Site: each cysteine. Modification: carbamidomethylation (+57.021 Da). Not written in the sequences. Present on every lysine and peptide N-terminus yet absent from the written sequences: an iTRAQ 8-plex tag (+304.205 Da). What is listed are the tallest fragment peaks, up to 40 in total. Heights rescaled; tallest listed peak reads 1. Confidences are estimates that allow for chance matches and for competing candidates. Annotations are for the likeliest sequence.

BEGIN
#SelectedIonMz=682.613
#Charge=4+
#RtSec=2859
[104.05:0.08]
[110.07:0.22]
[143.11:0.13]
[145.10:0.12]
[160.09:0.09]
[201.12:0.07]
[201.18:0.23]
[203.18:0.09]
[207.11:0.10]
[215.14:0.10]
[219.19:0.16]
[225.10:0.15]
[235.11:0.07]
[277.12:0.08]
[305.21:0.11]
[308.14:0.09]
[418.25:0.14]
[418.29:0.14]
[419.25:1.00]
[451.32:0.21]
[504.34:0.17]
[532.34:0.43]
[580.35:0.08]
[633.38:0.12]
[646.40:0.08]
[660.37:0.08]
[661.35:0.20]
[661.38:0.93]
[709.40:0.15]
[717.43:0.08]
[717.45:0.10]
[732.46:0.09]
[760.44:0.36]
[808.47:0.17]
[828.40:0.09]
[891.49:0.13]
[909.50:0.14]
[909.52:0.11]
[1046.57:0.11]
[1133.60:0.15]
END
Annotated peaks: y1 at 451.32, y2 at 580.35, y3 at 709.40, y4 at 808.47, y5 at 909.52, y6 at 1046.57, y7 at 1133.60, b1 at 419.25, b2 at 532.34, b3 at 661.38, b4 at 760.44, b5 at 891.49, a2 at 504.34, a3 at 633.38, imm(M) at 104.05, imm(H) at 110.07, cleaved tag at 305.21
Leading candidate: NIEVMNSFELLSHTVEEK
Estimated probability: 99%
Modifications: only the fixed ones
Backbone bonds with an ion: 12 of 17
From protein: COP9 signalosome complex subunit 6 (Cops6, O88545)
Location: 77-94
Protein's organism: Mus musculus
Stretches of unproven order: N6-L11

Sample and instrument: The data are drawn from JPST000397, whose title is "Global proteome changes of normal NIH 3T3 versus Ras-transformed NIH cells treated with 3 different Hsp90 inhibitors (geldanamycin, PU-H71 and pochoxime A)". Sample species: Mus musculus. The sample: material: cultured fibroblast cells; time: 24 h treatment; medium: DMEM with 10% fetal bovine serum; mixed in run: normal NIH-3T3 and Ras-transformed NIH-3T3 cells treated with vehicle (DMSO), geldanamycin, PU-H71 or pochoxime A. The peptides come from proteins digested with trypsin. The measurements were made on TripleTOF 5600.